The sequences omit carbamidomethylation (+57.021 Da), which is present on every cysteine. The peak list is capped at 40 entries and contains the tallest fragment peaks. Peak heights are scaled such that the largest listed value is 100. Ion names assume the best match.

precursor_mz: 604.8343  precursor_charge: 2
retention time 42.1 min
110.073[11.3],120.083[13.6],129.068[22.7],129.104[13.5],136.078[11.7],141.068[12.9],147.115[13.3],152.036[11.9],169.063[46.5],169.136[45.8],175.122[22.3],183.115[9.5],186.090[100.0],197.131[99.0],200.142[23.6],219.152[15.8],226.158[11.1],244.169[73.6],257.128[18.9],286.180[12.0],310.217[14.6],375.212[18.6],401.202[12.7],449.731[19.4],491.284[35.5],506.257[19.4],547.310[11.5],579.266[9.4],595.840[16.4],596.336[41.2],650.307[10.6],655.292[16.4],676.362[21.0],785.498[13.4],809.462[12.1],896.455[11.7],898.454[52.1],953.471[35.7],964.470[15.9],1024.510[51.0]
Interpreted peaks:
ion	m/z
y1	175.122
y7	785.498
y10^2+	547.310
Imm-H	110.073
Plausible peptides:
1. DNGHDVIIGIR, probable, 90%
Modified residues: none
Calculated mass: 1207.6309 Da
Matched intensity: 6%
From protein: Ketol-acid reductoisomerase (NADP(+)) (ilvC, A0A1D2JR28)
Protein positions: 38-48
Organism: Brochothrix thermosphacta
Neutral mass: 1207.654 Da

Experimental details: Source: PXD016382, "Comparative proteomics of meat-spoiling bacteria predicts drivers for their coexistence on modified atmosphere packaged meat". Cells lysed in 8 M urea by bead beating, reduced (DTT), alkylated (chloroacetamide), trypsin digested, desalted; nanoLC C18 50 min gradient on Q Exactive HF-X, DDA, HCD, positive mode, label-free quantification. The sample: material: bacterial cells; medium: meat simulation medium; time: exponential growth phase. Digestion was done with trypsin. How were the spectra acquired? On Q Exactive HF-X, using HCD.